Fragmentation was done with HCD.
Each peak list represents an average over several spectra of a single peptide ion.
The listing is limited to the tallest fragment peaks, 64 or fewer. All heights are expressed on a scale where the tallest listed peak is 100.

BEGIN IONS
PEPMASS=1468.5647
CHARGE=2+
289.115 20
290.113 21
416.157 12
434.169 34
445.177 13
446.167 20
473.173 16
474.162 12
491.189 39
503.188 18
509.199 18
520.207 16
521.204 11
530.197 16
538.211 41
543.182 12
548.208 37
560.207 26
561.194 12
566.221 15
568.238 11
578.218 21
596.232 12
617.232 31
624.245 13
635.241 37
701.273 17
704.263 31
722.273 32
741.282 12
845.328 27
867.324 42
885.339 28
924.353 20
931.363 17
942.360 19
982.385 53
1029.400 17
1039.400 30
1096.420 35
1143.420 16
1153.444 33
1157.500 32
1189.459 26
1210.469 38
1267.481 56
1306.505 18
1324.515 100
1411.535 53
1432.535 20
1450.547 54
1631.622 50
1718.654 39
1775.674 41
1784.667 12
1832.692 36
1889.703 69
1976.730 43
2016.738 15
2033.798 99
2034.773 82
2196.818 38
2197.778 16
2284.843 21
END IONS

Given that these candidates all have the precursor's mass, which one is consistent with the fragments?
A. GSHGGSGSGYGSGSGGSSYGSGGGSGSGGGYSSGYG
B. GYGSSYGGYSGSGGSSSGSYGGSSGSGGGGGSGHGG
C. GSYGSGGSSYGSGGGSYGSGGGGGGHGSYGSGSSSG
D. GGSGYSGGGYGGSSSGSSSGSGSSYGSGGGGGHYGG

C

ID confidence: very high, 99%
Peak assignments:
int(SGGS) 289.12
b3-H2O 290.11
b5-H2O 434.17
int(HGSY) 445.18
b6-H2O 491.19
b6 509.20
y7-H2O 520.21
y7-H2O+i 521.20
y7 538.21
b7-H2O 548.21
b7 566.22
b8-H2O 635.24
y8 701.27
b9-H2O 722.27
y10 845.33
b10-H2O 885.34
b11-H2O 942.36
y11 982.39
b12-H2O 1029.40
y12 1039.40
y13 1096.42
b14-H2O 1143.42
y14 1153.44
y15 1210.47
y16 1267.48
y17-H2O 1306.51
y17 1324.52
y18 1411.54
b17-H2O 1450.55
y20 1631.62
y21 1718.65
y22 1775.67
y23 1832.69
y24 1889.70
y25 1976.73
y26 2033.80
y26+i 2034.77
y27 2196.82